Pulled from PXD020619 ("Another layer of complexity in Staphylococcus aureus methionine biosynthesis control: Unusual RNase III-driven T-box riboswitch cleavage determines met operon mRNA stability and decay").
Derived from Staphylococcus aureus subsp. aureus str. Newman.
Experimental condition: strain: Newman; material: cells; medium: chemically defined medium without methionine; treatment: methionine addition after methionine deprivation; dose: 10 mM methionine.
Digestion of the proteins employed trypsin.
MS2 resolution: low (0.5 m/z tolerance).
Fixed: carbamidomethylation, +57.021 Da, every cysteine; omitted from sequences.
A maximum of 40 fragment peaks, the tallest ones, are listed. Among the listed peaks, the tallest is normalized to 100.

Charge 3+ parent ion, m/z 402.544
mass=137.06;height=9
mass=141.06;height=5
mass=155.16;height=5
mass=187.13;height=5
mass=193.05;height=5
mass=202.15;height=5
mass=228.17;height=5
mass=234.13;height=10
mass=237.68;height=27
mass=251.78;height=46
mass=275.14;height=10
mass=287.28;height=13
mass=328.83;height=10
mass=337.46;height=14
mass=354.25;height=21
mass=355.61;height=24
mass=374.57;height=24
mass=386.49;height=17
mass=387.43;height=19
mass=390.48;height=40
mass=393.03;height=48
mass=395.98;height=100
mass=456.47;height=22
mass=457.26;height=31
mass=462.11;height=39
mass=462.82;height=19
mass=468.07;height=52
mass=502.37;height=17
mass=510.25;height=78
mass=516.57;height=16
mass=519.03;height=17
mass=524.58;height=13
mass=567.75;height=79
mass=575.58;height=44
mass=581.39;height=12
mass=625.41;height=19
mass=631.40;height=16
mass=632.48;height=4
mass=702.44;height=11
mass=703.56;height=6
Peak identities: 155.16 -> y1 +K[+8.0142]; 354.25 -> y3 +AQ; 468.07 -> y4 +N; 581.39 -> y5 +I; 510.25 -> y9^2; 567.75 -> y10^2 +D; 187.13 -> b2 +AD; 625.41 -> b6; 462.11 -> b9^2 +INA; 137.06 -> y1-H2O
Proposed peptides: {"ADGHLMINAQK[+8.0142]": 0.99}
PTMs: a heavy SILAC label on K11
Elemental formula: C44[13C]6H84N14[15N]2O16S
Theoretical neutral mass: 1204.6114 Da
Cleavages seen: 7 of 10
Residues the ladder does not order: G3-M6